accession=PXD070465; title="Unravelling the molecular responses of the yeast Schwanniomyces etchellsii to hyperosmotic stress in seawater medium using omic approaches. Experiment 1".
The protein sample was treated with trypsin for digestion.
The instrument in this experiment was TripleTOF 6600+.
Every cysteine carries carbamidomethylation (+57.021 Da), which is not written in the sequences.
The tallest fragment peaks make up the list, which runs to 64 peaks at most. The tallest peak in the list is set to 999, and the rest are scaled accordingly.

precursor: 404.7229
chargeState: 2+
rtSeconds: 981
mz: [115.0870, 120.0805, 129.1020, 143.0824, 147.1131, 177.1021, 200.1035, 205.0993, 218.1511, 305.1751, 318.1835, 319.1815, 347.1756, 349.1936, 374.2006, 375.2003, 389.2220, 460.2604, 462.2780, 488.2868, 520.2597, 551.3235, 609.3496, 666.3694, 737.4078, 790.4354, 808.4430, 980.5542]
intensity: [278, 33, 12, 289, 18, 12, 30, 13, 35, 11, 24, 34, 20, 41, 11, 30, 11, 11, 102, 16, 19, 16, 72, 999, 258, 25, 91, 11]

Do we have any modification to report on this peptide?
No, there is none to report.

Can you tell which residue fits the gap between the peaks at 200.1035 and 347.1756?
The residue mass of phenylalanine (F) is 147.0684, which matches the gap of 147.0721.

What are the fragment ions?
147.1131 -> y1+ +K; 218.1511 -> y2+ +A; 349.1936 -> y3+ +M; 462.2780 -> y4+ +L; 609.3496 -> y5+ +F; 305.1751 -> y5++; 666.3694 -> y6+ +G; 737.4078 -> y7+ +A; 143.0824 -> b2+ +AA; 200.1035 -> b3+ +G; 347.1756 -> b4+ +F; 460.2604 -> b5+ +L; 129.1020 -> y1-H2O+; 115.0870 -> a2+; 319.1815 -> a4+; 808.4430 -> prec+; 177.1021 -> internal GF-CO; 205.0993 -> internal GF; 318.1835 -> internal GFL; 389.2220 -> internal AGFL; 120.0805 -> Imm-F

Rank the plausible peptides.
AAGFLMAK [99%]

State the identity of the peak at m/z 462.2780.
m/z 462.2780, ion y4+, the last 4 residues (LMAK), charge 1+.

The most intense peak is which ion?
The annotation at m/z 666.3694 is y6+, which stands for the last 6 residues (GFLMAK), charge 1+.

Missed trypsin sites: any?
No, none.